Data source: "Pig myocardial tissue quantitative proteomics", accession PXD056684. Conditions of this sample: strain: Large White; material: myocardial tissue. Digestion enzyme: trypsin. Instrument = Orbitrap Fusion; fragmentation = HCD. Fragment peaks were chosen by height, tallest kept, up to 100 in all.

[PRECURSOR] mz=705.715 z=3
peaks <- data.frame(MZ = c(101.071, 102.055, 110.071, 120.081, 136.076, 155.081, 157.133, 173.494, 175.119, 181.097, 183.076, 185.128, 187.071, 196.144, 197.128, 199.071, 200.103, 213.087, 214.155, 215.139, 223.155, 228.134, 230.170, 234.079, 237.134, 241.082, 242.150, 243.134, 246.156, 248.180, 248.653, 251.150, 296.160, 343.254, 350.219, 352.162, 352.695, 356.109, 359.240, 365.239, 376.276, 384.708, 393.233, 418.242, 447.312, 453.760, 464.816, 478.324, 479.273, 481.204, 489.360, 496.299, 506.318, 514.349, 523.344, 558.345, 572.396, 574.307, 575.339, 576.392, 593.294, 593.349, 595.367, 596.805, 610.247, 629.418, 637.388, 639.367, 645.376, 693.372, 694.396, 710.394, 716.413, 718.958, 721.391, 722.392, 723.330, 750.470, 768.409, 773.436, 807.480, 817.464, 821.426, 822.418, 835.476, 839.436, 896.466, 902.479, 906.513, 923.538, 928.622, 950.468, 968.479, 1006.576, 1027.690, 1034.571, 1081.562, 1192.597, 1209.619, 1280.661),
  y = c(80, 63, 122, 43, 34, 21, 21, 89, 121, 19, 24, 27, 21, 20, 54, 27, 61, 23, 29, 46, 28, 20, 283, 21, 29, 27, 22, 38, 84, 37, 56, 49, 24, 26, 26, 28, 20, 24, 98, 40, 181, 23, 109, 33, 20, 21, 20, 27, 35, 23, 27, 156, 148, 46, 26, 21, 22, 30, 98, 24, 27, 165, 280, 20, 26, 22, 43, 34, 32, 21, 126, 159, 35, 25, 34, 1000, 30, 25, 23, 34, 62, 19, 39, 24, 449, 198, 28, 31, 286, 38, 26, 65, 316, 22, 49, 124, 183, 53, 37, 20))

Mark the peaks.
101.071 -> Imm-Q, 102.055 -> Imm-E, 110.071 -> Imm-H, 136.076 -> Imm-Y, 157.133 -> internal LA-CO, 175.119 -> y(1), 185.128 -> internal LA, 200.103 -> internal AQ, 214.155 -> internal QL-CO, 215.139 -> internal EL-CO, 223.155 -> internal HL-CO, 230.170 -> cleaved tag, 237.134 -> internal VH, 242.150 -> internal QL, 243.134 -> internal EL, 246.156 -> y(2), 248.653 -> y(4)(2+), 251.150 -> internal HL, 350.219 -> internal VHL, 352.162 -> internal DVH, 359.240 -> y(3), 365.239 -> a(1), 393.233 -> b(1), 478.324 -> a(2), 479.273 -> y(4)-NH3, 481.204 -> internal EDVH, 496.299 -> y(4), 506.318 -> b(2), 575.339 -> b(3)-H2O, 593.349 -> b(3), 595.367 -> y(5), 596.805 -> y(10)-NH3(2+), 693.372 -> y(6)-NH3, 694.396 -> a(4), 710.394 -> y(6), 722.392 -> b(4), 807.480 -> a(5), 817.464 -> b(5)-H2O, 821.426 -> y(7)-H2O, 835.476 -> b(5), 839.436 -> y(7), 906.513 -> b(6), 950.468 -> y(8)-H2O, 968.479 -> y(8), 1006.576 -> a(7), 1034.571 -> b(7), 1081.562 -> y(9), 1192.597 -> y(10)-NH3, 1209.619 -> y(10), 1280.661 -> y(11)

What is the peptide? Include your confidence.
[+229.1629]-YLSELAQLEEDVHLAR [confident, 99%]
Probably mixed in: [+229.1629]-LTNSAGEATETLNIIVLDK[+229.1629]PGPPTGPVK[+229.1629], charge 5, m/z 704.81; its peaks: 376.276 -> y(1), 558.345 -> b(3), 572.396 -> y(3), 629.418 -> y(4), 645.376 -> b(4), 716.413 -> b(5), 773.436 -> b(6), 902.479 -> b(7)